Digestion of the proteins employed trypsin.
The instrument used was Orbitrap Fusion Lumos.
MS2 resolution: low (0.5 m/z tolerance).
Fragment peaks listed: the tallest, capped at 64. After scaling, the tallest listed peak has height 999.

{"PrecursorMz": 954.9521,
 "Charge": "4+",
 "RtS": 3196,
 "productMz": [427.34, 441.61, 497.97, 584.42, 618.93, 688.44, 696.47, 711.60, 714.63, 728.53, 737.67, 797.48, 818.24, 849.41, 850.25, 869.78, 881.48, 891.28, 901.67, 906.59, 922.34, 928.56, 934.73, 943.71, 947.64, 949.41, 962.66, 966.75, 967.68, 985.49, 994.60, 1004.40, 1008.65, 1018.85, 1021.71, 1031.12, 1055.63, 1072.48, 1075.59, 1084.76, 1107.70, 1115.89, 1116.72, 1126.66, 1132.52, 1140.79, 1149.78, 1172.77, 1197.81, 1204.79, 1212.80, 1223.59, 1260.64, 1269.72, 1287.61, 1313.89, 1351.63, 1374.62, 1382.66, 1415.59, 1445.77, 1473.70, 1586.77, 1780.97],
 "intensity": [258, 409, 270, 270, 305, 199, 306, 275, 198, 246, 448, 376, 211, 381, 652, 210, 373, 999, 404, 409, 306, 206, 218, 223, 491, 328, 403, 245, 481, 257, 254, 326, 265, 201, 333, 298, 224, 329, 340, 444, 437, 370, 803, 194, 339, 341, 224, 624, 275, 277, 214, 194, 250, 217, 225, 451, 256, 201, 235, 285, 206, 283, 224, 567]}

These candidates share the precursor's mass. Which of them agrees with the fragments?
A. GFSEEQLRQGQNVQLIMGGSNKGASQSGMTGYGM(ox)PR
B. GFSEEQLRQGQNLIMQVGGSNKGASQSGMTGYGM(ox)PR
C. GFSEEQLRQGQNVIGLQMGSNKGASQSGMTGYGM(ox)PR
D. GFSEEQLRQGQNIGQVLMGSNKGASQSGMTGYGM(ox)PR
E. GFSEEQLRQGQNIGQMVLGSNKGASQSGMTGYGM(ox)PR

Option: C; peptide: GFSEEQLRQGQNVIGLQMGSNKGASQSGMTGYGM(ox)PR. b and y ions with a match: 18 for A, 15 for B, 22 for C, 16 for D and 15 for E.

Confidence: probable, 95%
Annotated peaks: y6+ = 696.47 | b13++ = 737.67 | y7+ = 797.48 | y18++ = 901.67 | y8+ = 928.56 | b8+ = 947.64 | y19++ = 966.75 | y9+ = 985.49 | b18++ = 1008.65 | y20++ = 1031.12 | y10-NH3+ = 1055.63 | y10+ = 1072.48 | b9+ = 1075.59 | y22++ = 1115.89 | b10+ = 1132.52 | y23++ = 1172.77 | b11+ = 1260.64 | y12+ = 1287.61 | b12+ = 1374.62 | y14+ = 1415.59 | b13+ = 1473.70 | b14+ = 1586.77